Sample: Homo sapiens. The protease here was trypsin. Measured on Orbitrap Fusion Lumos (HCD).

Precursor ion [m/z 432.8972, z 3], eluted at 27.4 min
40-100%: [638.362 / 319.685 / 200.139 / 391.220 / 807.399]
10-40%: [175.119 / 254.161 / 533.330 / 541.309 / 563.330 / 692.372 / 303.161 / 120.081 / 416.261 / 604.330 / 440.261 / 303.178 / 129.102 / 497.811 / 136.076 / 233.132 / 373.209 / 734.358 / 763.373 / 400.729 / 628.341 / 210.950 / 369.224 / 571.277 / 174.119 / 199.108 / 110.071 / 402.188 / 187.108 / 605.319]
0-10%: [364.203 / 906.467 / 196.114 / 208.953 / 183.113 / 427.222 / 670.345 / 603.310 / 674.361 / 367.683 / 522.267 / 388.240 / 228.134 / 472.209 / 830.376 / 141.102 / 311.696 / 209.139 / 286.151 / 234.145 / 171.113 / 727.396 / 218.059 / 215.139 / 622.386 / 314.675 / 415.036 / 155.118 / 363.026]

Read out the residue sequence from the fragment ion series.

The 3+ precursor ion, m/z 432.8972, has neutral mass 1295.670 Da.

The y series goes from the C-terminus, and its starting value is water plus a proton (19.018):
y1 175.119: +156.101 = R
y2 303.178: +128.059 = Q
y3 416.261: +113.083 = L/I
y4 563.330: +147.069 = F
y5 692.372: +129.042 = E
y6 807.399: +115.027 = D
y7 906.467: +99.068 = V
Last y -> MH+ (whole peptide): 390.21 = residues left unassigned

Beginning at a proton (1.007), read the b ions from the N-terminus:
b2 254.161: +253.154 = maybe P + R; order not shown
b3 391.220: +137.059 = H
b5 605.319: +214.099 = maybe D + V; order not shown
b6 734.358: +129.039 = E

What the steps support is [gap 253.154]HVDEFLQR; they leave the rest open. Each L may be isoleucine.

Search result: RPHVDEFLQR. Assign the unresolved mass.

- RP: calculated 253.154, observed 253.154
Whole peptide: calculated 1295.673 Da, measured 1295.670.

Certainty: 99%
Peak labels: b(3) (391.220) | y(6) (807.399) | y(1) (175.119) | b(2) (254.161) | y(4) (563.330) | y(5) (692.372) | b(5)++ (303.161) | immonium F (120.081) | y(3) (416.261) | y(2) (303.178) | b(3)-H2O (373.209) | b(6) (734.358) | immonium H (110.071) | b(3)-H2O++ (187.108) | b(5) (605.319) | y(7) (906.467) | b(3)++ (196.114) | p-NH3+++ (427.222) | y(5)-H2O (674.361) | b(6)++ (367.683) | y(8)++ (522.267) | y(2)-NH3 (286.151)